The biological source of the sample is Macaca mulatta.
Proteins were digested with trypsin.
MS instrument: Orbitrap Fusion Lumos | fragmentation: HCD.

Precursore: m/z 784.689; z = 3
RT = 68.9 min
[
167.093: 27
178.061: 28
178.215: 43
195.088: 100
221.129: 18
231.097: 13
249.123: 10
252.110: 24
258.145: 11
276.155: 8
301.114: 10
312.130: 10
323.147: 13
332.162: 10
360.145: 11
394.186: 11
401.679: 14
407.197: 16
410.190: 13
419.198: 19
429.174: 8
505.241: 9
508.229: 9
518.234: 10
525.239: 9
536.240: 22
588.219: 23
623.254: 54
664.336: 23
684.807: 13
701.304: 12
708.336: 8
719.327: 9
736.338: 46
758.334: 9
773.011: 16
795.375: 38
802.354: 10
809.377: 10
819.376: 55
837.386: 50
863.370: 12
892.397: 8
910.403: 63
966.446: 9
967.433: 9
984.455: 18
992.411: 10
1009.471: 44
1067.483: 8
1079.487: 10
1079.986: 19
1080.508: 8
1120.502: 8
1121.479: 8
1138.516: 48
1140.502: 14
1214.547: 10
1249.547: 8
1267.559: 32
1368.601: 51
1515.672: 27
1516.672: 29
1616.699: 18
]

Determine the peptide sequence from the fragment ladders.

The precursor's neutral mass is 2351.045 Da, given m/z 784.689 and charge 3+.

Reading from the C-terminal end, the y series starts at water plus a proton (19.018):
y2 276.155: +257.137 = perhaps E + K, or R + T (order unknown)
y3 407.197: +131.042 = M
y4 536.240: +129.043 = E
y5 664.336: +128.096 = K
y6 795.375: +131.039 = M
y7 910.403: +115.028 = D
y8 1009.471: +99.068 = V
y9 1138.516: +129.045 = E
y10 1267.559: +129.043 = E
y11 1368.601: +101.042 = T
y12 1515.672: +147.071 = F
From the end of the y ladder to the whole peptide (MH+): 836.38 = an open gap

Start at 1.007 (a proton) and follow the b series from the N-terminus:
b2 195.088: +194.081 = perhaps G + H (order unknown)
b3 252.110: +57.022 = G
b4 323.147: +71.037 = A
b5 394.186: +71.039 = A
b6 508.229: +114.043 = N
b7 623.254: +115.025 = D
b8 736.338: +113.084 = L/I
b9 837.386: +101.048 = T
b10 984.455: +147.069 = F
b12 1214.547: +230.092 = perhaps E + T, or M + V (order unknown)

The steps fix [194.081]GAANDLTFTEEVDMKEM[257.137], where a mass stands for residues that they leave open. Each L may be isoleucine.

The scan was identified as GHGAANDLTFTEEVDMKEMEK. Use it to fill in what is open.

The gap of 194.081 is GH, calculated 194.080.
The gap of 257.137 is EK, calculated 257.138.
Calculated mass 2351.041 Da; observed 2351.045 Da.

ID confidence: 0.99
What each peak is:
a2: 167.093
b2: 195.088
int TF-CO: 221.129
int TE: 231.097
int TF: 249.123
b3: 252.110
y2-H2O: 258.145
y2: 276.155
int AND: 301.114
b7++: 312.130
b4: 323.147
b5: 394.186
y3: 407.197
b9-H2O++: 410.190
b9++: 419.198
y8++: 505.241
b6: 508.229
y4-H2O: 518.234
y4: 536.240
b7: 623.254
y5: 664.336
y11++: 684.807
b8: 736.338
y12++: 758.334
y6: 795.375
b9-H2O: 819.376
b9: 837.386
y7-H2O: 892.397
y7: 910.403
b10-H2O: 966.446
b10-NH3: 967.433
b10: 984.455
y8: 1009.471
b11-H2O: 1067.483
y19++: 1079.487
y19++ iso1: 1079.986
y9-H2O: 1120.502
y9-NH3: 1121.479
y9: 1138.516
b12: 1214.547
y10-H2O: 1249.547
y10: 1267.559
y11: 1368.601
y12: 1515.672
y12 iso1: 1516.672